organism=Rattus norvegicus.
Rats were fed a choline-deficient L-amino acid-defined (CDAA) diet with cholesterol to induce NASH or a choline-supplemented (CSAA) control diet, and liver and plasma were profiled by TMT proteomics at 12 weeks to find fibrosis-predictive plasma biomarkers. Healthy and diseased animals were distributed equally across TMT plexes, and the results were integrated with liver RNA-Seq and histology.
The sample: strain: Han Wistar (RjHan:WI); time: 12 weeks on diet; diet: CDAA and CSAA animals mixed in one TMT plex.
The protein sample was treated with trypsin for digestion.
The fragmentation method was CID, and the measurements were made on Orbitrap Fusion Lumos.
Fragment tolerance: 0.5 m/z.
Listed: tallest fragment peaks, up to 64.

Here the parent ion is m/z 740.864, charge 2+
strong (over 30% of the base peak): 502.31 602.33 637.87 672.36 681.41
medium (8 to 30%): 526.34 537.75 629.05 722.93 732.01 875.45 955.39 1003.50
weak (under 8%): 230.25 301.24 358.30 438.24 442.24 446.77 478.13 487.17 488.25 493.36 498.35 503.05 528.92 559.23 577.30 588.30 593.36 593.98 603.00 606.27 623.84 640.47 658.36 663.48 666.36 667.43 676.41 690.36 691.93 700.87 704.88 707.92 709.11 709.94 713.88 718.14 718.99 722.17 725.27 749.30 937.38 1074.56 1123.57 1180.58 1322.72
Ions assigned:
301.24,b1
358.30,b2
498.35,a4
502.31,b8²⁺
526.34,b4
537.75,b9²⁺
588.30,y6-H2O
602.33,b10²⁺
606.27,y6
629.05,b11-H2O²⁺
637.87,b11²⁺
672.36,b12-H2O²⁺
681.41,b12²⁺
732.01,prec-H2O²⁺
875.45,b7
955.39,y9
1003.50,b8
1074.56,b9
Interpretation: (+229.16)-AGPAPDHQAEAST (99%)
Modifications: a TMT 6/10/11-plex tag on the N-terminus
Theoretical neutral mass: 1479.7157 Da
Explained intensity: 78%
Bond coverage: 9 of 12
Cleavage: one end was not made by the enzyme
Stretches of unproven order: P3-A4, P5-H7